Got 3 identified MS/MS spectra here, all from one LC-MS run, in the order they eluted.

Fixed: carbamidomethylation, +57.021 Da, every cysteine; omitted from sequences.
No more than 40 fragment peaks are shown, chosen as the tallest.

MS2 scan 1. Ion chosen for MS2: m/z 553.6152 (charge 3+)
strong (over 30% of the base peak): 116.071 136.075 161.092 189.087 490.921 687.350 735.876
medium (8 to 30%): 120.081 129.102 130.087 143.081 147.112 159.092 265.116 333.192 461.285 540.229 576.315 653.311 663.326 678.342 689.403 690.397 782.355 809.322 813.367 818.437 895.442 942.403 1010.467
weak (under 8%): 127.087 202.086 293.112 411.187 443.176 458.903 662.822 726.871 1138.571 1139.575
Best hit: STPPSEELELDKWK (99%)
Modified residues: none | Matched intensity: 62% | Cleavages seen: 8 of 13 | From protein: tRNA methyltransferase 10 homolog C (TRMT10C, Q7L0Y3)
Fragment ions: y1+ = 147.112, y2+ = 333.192, y3+ = 461.285, y4+ = 576.315, y5+ = 689.403, y6+ = 818.437, y11++ = 687.350, y12++ = 735.876, y12+++ = 490.921, b2+ = 189.087, y1-H2O+ = 129.102, y1-NH3+ = 130.087, y11-H2O++ = 678.342, y12-H2O++ = 726.871, a2+ = 161.092, int. PPSE = 411.187, int. PSEE = 443.176, int. PPSEE = 540.229, int. PPSEEL = 653.311, imm(W) = 159.092

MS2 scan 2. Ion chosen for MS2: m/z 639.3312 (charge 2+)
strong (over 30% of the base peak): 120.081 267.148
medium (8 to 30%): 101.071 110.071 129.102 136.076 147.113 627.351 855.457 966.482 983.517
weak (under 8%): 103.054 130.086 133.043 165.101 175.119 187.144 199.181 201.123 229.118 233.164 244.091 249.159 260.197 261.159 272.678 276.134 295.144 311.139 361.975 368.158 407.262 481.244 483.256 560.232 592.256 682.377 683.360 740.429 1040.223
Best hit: FFQDIGYFLK (99%)
Modified residues: none | Matched intensity: 87% | Cleavages seen: 7 of 9 | From protein: Long-chain fatty acid transport protein 2 (SLC27A2, O14975)
Fragment ions: y1+ = 147.113, y2+ = 260.197, y3+ = 407.262, y5+ = 627.351, y6+ = 740.429, y7+ = 855.457, y8+ = 983.517, b2+ = 295.144, y1-H2O+ = 129.102, y1-NH3+ = 130.086, y8-NH3+ = 966.482, y8-H2O++ = 483.256, a2+ = 267.148, int. DI-CO = 201.123, int. DI = 229.118, int. FL-CO = 233.164, int. QD = 244.091, int. FL = 261.159, int. FQ = 276.134, int. YF = 311.139, int. GYF = 368.158, int. IGYF = 481.244, imm(Q) = 101.071, imm(F) = 120.081, imm(Y) = 136.076

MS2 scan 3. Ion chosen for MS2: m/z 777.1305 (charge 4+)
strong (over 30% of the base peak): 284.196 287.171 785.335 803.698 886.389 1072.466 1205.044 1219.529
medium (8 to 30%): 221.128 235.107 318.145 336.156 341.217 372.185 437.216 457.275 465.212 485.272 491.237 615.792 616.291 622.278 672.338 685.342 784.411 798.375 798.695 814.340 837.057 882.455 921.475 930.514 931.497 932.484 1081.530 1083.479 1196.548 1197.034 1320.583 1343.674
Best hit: SGGIGILVPFTSHEDHDFFQHVEMHLR (90%)
Modified residues: none | Matched intensity: 40% | Cleavages seen: 8 of 26 | From protein: Splicing factor 3B subunit 3 (SF3B3, Q15393)
Fragment ions: y5+ = 685.342, y6+ = 784.411, y7+ = 921.475, y10+ = 1343.674, y10++ = 672.338, y12++ = 798.375, y19++ = 1205.044, y19+++ = 803.698, b5+ = 372.185, b6+ = 485.272, y19-NH3++ = 1196.548, a6+ = 457.275, int. IGI = 284.196, int. FTS-H2O = 318.145, int. FTS = 336.156, int. GIGI = 341.217

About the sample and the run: Sampled organism(s): Homo sapiens. Conditions of this sample: strain: LoVo. Peptides were fragmented with HCD.